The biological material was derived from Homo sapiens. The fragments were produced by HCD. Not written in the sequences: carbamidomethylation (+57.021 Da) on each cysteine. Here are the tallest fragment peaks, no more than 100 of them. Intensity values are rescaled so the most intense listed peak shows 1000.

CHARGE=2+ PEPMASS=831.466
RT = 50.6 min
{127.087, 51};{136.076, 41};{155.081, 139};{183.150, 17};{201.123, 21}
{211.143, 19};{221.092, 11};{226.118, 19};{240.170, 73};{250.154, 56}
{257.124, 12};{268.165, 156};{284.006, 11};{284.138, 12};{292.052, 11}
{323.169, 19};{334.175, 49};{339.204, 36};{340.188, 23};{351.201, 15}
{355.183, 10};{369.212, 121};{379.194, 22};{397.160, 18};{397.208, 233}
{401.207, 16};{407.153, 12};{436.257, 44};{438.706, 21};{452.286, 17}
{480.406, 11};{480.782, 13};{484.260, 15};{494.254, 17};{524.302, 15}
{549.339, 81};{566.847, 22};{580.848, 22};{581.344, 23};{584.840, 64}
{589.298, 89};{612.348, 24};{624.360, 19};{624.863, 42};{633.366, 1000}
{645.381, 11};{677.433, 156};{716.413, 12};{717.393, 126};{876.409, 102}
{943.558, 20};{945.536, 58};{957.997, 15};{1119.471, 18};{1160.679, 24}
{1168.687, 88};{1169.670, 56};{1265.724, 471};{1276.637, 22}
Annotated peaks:
127.087	a2
155.081	b2
183.150	internal PL-CO
201.123	y2-H2O
211.143	internal PL
226.118	internal PQ
240.170	a3
250.154	b3-H2O
268.165	b3
284.138	internal PW
323.169	internal PPQ
339.204	internal PQI
340.188	internal PLE
369.212	a4
379.194	b4-H2O
397.208	b4
436.257	internal PPQI
452.286	internal PQII
549.339	internal PPQII
584.840	y10++
589.298	y5
624.360	y11-H2O++
633.366	y11++
677.433	internal PPQIIK
717.393	y6
943.558	y8
945.536	b9
1265.724	y11
Rank 1: GPLEPPQIIKPWSLS
ID confidence: confident, 99%
Other contenders: none close
Elemental formula: C79H124N18O21
Theoretical neutral mass: 1660.9188 Da
Explained intensity: 80%
Bonds covered: 7 of 14
Species: Homo sapiens
Precursor neutral mass: 1660.917 Da
Stretches of unproven order: G1-P2, P6-Q7, P11-S15